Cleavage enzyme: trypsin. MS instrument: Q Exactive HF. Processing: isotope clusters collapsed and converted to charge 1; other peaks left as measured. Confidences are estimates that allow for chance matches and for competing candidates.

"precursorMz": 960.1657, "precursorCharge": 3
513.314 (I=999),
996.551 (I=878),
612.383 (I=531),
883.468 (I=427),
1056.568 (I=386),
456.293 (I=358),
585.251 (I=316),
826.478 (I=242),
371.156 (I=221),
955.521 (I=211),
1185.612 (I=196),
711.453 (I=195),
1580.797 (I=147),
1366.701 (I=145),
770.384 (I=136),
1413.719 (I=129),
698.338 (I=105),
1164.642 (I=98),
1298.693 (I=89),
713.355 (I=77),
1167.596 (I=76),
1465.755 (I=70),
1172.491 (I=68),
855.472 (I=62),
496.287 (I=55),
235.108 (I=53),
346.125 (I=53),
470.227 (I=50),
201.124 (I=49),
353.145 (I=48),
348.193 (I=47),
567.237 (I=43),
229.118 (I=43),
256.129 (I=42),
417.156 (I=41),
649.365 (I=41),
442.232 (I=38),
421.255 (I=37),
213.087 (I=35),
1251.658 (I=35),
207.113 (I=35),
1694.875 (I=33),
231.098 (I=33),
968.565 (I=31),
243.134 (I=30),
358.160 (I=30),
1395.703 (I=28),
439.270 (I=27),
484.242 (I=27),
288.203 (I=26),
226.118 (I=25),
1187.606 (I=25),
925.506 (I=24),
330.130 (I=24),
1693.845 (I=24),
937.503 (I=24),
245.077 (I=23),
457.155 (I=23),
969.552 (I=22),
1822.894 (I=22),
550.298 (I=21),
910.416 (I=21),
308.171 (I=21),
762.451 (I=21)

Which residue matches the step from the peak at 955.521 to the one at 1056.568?
The gap amounts to 101.047; the matching residue is threonine (T) at residue mass 101.048.

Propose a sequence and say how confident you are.
AYIVEHGILPASDVDLETEDVVGPALR
Confidence in the match: firm

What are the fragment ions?
288.203 is y2, 456.293 is y4, 513.314 is y5, 612.383 is y6, 711.453 is y7, 826.478 is y8, 955.521 is y9, 1056.568 is y10, 1185.612 is y11, 1298.693 is y12, 1413.719 is y13, 235.108 is b2, 348.193 is b3, 713.355 is b6, 770.384 is b7, 883.468 is b8, 996.551 is b9, 1164.642 is b11, 1366.701 is b13, 1580.797 is b15, 439.270 is y4-NH3, 496.287 is y5-NH3, 937.503 is y9-H2O, 1167.596 is y11-H2O, 1395.703 is y13-H2O, 207.113 is a2, 855.472 is a8, 201.124 is int(VE-CO), 213.087 is int(ET-H2O), 226.118 is int(GPA), 229.118 is int(VE), 231.098 is int(ET), 243.134 is int(LE), 245.077 is int(ED), 256.129 is int(PAS), 308.171 is int(HGI), 330.130 is int(DVD), 346.125 is int(TED), 358.160 is int(DLE), 371.156 is int(PASD), 421.255 is int(HGIL), 470.227 is int(PASDV), 585.251 is int(PASDVD)

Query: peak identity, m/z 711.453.
The ion y7 accounts for m/z 711.453: the last 7 residues (VVGPALR), charge 1+.

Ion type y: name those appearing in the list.
y2, y4, y5, y6, y7, y8, y9, y10, y11, y12 and y13.